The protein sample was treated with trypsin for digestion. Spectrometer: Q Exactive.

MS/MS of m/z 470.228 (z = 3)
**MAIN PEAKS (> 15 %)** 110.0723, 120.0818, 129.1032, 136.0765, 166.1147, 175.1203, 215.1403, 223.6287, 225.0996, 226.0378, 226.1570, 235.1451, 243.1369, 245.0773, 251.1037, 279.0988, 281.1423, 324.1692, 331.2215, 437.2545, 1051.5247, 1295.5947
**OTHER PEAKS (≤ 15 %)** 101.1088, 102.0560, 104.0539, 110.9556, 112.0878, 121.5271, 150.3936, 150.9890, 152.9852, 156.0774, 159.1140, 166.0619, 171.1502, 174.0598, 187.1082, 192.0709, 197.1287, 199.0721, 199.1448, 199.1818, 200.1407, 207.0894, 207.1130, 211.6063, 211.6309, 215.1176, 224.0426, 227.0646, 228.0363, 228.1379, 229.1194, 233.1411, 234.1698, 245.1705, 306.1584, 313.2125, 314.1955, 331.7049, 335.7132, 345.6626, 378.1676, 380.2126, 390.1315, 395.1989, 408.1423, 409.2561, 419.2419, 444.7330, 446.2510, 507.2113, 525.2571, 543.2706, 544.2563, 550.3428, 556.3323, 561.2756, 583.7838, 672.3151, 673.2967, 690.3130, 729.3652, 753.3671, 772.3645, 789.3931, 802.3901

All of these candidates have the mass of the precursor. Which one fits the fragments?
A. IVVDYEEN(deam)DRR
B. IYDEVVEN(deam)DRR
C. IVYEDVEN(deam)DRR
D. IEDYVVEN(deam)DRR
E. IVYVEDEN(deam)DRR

D.

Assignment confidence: near certain
Labelled peaks: {"immonium E": 102.0560, "immonium R-NH3": 112.0878, "immonium Y": 136.0765, "y2^2+": 166.1147, "y1": 175.1203, "y3-NH3^2+": 215.1176, "a2": 215.1403, "y3^2+": 223.6287, "b2": 243.1369, "y4^2+": 281.1423, "y2-H2O": 313.2125, "y2-NH3": 314.1955, "y2": 331.2215, "y5^2+": 345.6626, "DYV internal": 378.1676, "EDY-H2O internal": 390.1315, "y6^2+": 395.1989, "EDY internal": 408.1423, "y7^2+": 444.7330, "y3": 446.2510, "EDYV internal": 507.2113, "y4-H2O": 543.2706, "y4-NH3": 544.2563, "y4": 561.2756, "y9^2+": 583.7838, "y5-H2O": 672.3151, "y5-NH3": 673.2967, "y5": 690.3130, "y6-NH3": 772.3645, "y6": 789.3931, "y8": 1051.5247, "y10": 1295.5947}